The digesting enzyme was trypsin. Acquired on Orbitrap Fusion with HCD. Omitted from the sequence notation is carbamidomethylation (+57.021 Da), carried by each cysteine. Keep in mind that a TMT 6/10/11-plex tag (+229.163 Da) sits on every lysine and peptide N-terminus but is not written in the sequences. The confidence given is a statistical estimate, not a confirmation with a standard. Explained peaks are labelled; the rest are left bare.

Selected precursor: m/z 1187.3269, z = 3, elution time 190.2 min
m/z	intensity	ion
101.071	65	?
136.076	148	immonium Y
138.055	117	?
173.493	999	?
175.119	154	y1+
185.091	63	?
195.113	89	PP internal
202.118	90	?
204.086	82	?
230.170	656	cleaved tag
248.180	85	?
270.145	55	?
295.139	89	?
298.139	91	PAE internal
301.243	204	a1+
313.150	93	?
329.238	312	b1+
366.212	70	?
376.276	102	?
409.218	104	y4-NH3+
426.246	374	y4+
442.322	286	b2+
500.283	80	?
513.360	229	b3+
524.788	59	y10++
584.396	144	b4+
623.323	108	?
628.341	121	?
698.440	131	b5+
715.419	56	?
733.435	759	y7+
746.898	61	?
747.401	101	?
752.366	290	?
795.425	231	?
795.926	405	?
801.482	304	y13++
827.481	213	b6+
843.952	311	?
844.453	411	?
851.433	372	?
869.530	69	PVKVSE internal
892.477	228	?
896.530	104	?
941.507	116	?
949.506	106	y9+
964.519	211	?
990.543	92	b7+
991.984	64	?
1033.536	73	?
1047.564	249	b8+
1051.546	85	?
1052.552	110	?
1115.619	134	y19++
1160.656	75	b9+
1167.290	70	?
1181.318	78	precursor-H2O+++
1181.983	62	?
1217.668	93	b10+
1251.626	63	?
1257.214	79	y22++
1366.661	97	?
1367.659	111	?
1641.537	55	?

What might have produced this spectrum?
VLAANEYGIGLPAETTEPVKVSEPPLPPGR (prob. 99%)

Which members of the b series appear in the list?
b1, b2, b3, b4, b5, b6, b7, b8, b9 and b10.

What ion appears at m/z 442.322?
The signal at m/z 442.322 is annotated b2+: the first 2 residues (VL), charge 1+.

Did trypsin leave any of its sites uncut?
1 missed: after K20.

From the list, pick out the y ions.
y1, y4, y7, y9, y10, y13, y19 and y22.